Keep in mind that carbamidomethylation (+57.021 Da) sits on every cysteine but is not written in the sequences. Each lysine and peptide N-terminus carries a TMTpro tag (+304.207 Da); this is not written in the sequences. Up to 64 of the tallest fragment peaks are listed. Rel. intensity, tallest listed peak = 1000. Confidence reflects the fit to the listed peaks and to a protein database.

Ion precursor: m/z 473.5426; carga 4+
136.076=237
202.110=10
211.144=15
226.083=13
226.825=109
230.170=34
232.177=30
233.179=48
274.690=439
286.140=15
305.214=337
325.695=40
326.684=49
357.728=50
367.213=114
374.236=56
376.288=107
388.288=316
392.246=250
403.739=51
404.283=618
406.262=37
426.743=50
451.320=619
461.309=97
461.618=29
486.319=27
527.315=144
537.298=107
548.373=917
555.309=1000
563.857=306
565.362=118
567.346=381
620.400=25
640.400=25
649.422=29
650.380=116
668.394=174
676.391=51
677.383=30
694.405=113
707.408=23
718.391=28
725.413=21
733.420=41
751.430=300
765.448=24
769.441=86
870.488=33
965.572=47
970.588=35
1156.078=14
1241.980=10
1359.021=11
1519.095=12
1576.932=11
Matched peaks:
* 451.320 = y1 +K
* 565.362 = y2 +N
* 694.405 = y3 +E
* 563.857 = y4^2+ +K
* 620.400 = y5^2+ +I
* 392.246 = b1 +S
* 555.309 = b2 +Y
* 765.448 = b4 +PI
* 676.391 = y3-H2O
* 677.383 = y3-NH3
* 537.298 = b2-H2O
* 527.315 = a2
* 136.076 = Imm-Y
* 305.214 = intact tag
Likeliest peptide: SYPIKENK, 99%
Molecular formula: C68[13C]21H146N14[15N]6O23; Calculated monoisotopic mass: 1890.1396 Da; Mass error: +0.9 ppm; Intensity explained: 42%; Bonds covered: 7 of 7; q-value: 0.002; Protein: peptidylprolyl isomerase (ppiD, Q6MRQ5); Location: 258-265; Species: Bdellovibrio bacteriovorus; Measured neutral mass: 1890.141 Da
Probably co-isolated: VYTTTPK/3 at m/z 473.29, with y2 548.373, b2 567.346, y3 649.422, b3 668.394, b4 769.441, b5 870.488

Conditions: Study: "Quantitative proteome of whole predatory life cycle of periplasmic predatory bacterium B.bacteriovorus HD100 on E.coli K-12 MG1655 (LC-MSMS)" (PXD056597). The sample originates from Bdellovibrio bacteriovorus HD100. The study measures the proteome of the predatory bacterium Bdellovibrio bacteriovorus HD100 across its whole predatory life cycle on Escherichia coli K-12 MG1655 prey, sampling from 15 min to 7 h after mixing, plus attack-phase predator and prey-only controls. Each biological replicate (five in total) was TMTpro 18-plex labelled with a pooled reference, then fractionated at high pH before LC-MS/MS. Conditions of this sample: strain: HD100 and K-12 MG1655; material: cell pellet; genotype: wild type; medium: Ca/HEPES buffer. Digestion of the proteins employed trypsin. The instrument used was Orbitrap Fusion Lumos.